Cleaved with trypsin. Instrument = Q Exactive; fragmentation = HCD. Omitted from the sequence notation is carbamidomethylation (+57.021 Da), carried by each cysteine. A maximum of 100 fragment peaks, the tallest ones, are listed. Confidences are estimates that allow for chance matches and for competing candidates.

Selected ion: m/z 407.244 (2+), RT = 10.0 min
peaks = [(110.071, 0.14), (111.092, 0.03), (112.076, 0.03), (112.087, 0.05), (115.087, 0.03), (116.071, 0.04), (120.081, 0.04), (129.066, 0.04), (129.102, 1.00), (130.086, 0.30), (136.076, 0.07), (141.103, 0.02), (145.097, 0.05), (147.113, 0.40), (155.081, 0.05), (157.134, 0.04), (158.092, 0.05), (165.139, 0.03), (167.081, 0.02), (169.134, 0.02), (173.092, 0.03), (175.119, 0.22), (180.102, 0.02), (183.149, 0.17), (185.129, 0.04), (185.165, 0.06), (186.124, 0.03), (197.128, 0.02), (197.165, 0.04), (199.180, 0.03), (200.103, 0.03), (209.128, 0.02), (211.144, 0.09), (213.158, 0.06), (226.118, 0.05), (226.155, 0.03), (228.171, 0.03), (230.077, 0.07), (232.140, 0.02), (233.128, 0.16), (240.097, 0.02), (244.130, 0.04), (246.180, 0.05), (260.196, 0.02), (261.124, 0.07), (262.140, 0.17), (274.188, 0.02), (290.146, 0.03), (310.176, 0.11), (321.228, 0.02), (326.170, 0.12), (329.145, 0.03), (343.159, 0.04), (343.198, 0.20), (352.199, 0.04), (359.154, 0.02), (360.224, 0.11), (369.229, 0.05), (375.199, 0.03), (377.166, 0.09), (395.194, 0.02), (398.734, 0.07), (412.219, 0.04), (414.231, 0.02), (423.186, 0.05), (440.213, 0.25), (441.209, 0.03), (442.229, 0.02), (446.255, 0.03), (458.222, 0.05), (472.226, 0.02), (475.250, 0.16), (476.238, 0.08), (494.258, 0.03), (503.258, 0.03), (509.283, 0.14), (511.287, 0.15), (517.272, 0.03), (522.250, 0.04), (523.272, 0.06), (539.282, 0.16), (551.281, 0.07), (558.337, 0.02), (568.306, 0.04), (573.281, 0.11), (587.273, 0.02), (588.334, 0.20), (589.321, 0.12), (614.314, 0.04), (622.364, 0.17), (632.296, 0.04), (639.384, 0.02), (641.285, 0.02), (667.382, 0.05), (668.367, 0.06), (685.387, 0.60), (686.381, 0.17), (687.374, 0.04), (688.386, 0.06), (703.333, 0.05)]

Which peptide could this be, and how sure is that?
{"KPLDNVK": 0.99}

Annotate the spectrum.
129.102 y1-H2O, 130.086 y1-NH3, 147.113 y1, 209.128 b2-NH3, 226.155 b2, 228.171 y2-H2O, 246.180 y2, 321.228 b3-H2O, 326.170 internal PLD, 329.145 internal DNV, 343.159 internal LDN, 343.198 y6²⁺, 360.224 y3, 398.734 precursor-NH3²⁺, 440.213 internal PLDN, 442.229 internal LDNV, 458.222 y4-NH3, 475.250 y4, 539.282 internal PLDNV, 551.281 b5-NH3, 568.306 b5, 588.334 y5, 639.384 a6, 667.382 b6, 685.387 y6

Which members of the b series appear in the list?
b2, b5 and b6.

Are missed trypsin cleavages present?
No.

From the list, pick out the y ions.
y1, y2, y3, y4, y5 and y6.